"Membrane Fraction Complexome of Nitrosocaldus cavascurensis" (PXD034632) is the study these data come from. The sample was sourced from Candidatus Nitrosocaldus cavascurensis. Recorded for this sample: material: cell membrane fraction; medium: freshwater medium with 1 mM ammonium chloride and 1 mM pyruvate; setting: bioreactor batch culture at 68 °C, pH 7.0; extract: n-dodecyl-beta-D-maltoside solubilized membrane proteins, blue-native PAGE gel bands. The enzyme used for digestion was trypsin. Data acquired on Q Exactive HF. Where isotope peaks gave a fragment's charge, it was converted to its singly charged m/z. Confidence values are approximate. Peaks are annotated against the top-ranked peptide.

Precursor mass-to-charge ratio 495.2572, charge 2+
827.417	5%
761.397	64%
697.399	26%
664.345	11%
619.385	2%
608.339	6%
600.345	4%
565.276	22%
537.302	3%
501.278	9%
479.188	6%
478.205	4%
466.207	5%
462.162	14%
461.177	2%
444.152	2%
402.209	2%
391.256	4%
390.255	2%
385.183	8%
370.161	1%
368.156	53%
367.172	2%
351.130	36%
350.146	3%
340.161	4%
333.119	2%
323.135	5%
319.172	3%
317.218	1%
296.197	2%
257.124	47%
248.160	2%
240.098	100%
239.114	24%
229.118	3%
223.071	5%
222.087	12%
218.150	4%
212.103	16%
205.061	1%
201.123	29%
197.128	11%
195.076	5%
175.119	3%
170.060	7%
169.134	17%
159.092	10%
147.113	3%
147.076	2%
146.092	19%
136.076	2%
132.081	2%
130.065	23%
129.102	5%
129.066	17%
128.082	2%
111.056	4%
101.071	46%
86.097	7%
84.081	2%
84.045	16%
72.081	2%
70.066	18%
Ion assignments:
  70.07 imm(P)
  72.08 imm(V)
  86.10 imm(L/I)
  175.12 y1
  201.12 a2
  229.12 b2
  296.20 int. PVV
  319.17 y3
  402.21 y4-CH4SO
  466.21 y4
  501.28 y5-CH4SO
  565.28 y5
  600.35 y6-CH4SO
  664.35 y6
  697.40 y7-CH4SO
  761.40 y7
Proposed peptides:
  DIPVVM(ox)GSR (99%)
Modifications: oxidation on M6; Elemental formula: C41H72N12O14S; Precursor error: -1.3 ppm; Source protein: Putative subtilase family protein (NCAV_0189, A0A2K5AP55); Protein's organism: Candidatus Nitrosocaldus; Neutral mass: 988.500 Da